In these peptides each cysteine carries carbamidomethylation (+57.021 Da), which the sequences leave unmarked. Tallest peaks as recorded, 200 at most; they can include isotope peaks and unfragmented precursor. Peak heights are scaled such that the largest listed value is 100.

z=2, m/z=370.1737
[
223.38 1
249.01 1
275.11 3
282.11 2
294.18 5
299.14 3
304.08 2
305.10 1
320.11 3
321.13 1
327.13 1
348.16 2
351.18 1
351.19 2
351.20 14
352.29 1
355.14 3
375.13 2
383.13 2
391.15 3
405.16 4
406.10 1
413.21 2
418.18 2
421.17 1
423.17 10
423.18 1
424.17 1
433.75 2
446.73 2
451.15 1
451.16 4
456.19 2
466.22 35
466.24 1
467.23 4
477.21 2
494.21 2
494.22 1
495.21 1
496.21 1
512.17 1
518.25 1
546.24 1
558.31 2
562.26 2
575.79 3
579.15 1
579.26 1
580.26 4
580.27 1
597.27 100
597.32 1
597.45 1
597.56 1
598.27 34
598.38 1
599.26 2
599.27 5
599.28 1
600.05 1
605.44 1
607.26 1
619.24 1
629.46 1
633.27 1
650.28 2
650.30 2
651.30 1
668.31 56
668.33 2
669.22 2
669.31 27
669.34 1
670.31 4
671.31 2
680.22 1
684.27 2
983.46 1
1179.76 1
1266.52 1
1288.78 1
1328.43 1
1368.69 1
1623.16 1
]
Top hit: AAMDGFK, 0.95
Chemical formula: C32H50N8O10S
Precursor error: -5.7 ppm
Share of listed intensity explained: 56%
Precursor neutral mass: 738.333 Da
Residues whose order the peaks leave open: M3-D4, F6-K7
Peaks accounted for: 294.18: y2, 299.14: y5^2+, 351.20: y3, 375.13: internal AMDG, 451.16: internal MDGF, 579.26: y5-18, 597.27: y5, 650.30: y6-18, 651.30: y6-18 13C, 668.31: y6, 669.31: y6 13C, 670.31: y6 13C2, 671.31: y6 13C3

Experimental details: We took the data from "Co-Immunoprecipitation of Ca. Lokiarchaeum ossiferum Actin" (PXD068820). This sample is of Candidatus Lokiarchaeum ossiferum origin. Conditions of this sample: material: formaldehyde-crosslinked cell lysate; treatment: IgG beads (control); extract: immunoprecipitation, on-bead digest. The proteins were cleaved with trypsin. MS/MS acquired on timsTOF HT.